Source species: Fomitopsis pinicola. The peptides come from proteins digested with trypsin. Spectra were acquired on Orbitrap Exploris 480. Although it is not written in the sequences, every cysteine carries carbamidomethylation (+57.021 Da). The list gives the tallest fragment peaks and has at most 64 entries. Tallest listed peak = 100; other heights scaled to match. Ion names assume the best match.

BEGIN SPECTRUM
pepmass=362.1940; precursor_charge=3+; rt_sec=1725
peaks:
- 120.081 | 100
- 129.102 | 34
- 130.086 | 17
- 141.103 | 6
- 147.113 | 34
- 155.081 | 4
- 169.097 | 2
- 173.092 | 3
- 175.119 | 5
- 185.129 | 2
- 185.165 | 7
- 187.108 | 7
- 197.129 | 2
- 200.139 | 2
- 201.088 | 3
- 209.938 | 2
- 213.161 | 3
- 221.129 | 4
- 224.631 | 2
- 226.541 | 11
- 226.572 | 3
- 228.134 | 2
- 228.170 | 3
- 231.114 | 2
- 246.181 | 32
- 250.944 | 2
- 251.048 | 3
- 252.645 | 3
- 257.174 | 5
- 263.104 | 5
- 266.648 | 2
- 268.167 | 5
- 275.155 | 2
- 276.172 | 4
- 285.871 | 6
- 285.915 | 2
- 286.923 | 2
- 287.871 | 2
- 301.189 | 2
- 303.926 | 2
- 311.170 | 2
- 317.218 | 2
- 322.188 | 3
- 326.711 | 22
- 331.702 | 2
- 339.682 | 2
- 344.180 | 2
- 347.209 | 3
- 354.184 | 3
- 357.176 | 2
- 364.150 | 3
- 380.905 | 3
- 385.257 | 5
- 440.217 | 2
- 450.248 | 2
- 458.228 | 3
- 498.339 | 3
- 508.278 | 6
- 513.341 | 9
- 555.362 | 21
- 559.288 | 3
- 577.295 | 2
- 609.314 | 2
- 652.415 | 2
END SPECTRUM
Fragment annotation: 147.113 -> y1 | 246.181 -> y2 | 508.278 -> y4 | 276.172 -> b2 | 347.209 -> b3 | 577.295 -> b5 | 129.102 -> y1-H2O | 130.086 -> y1-NH3 | 228.170 -> y2-H2O | 344.180 -> y3-NH3 | 559.288 -> b5-H2O | 173.092 -> AE-CO internal | 200.139 -> KA internal | 201.088 -> AE internal | 263.104 -> FD internal | 364.150 -> TFD internal | 120.081 -> imm F
Best hit: FKAETFDVK (0.99)
Modified residues: none | Theoretical neutral mass: 1083.5601 Da | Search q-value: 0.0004 | From protein: Calnexin (FOMPIDRAFT_1040529, S8FQB4)